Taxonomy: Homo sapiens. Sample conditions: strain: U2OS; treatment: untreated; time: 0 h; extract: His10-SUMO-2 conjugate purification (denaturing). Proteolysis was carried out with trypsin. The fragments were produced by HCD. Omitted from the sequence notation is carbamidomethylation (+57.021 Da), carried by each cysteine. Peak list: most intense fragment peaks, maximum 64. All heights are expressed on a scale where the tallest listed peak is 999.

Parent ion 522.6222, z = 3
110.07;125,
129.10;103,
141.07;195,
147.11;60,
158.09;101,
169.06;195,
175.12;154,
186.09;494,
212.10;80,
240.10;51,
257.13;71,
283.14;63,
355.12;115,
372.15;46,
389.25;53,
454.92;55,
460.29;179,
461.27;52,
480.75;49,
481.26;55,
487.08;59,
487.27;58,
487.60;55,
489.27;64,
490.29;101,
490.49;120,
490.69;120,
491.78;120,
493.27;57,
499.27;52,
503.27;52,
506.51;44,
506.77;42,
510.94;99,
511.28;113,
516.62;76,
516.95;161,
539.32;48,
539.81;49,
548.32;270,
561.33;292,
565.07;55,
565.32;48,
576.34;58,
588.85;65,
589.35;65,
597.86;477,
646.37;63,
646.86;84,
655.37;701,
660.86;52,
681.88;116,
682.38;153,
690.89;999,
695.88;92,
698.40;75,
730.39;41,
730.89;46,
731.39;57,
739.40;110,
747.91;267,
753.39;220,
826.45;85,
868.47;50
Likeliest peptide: ANADVIRQHTATIR
Assignment confidence: 99%
Runners-up: none in contention
PTMs: none; Precursor error: +0.9 ppm; Bonds covered: 12 of 13; Protein's organism: Homo sapiens; Neutral mass: 1564.845 Da; Residues the ladder does not order: T12-I13
Ion assignments: 175.12 = y1, 389.25 = y3, 460.29 = y4, 561.33 = y5, 698.40 = y6, 826.45 = y7, 491.78 = y8²⁺, 548.32 = y9²⁺, 597.86 = y10²⁺, 655.37 = y11²⁺, 690.89 = y12²⁺, 747.91 = y13²⁺, 186.09 = b2, 257.13 = b3, 372.15 = b4, 868.47 = b8, 503.27 = b9²⁺, 539.32 = y9-H2O²⁺, 539.81 = y9-NH3²⁺, 588.85 = y10-H2O²⁺, 589.35 = y10-NH3²⁺, 646.37 = y11-H2O²⁺, 646.86 = y11-NH3²⁺, 681.88 = y12-H2O²⁺, 682.38 = y12-NH3²⁺, 739.40 = y13-NH3²⁺, 169.06 = b2-NH3, 240.10 = b3-NH3, 355.12 = b4-NH3, 158.09 = a2, 516.62 = precursor-H2O³⁺, 516.95 = precursor-NH3³⁺, 110.07 = immonium H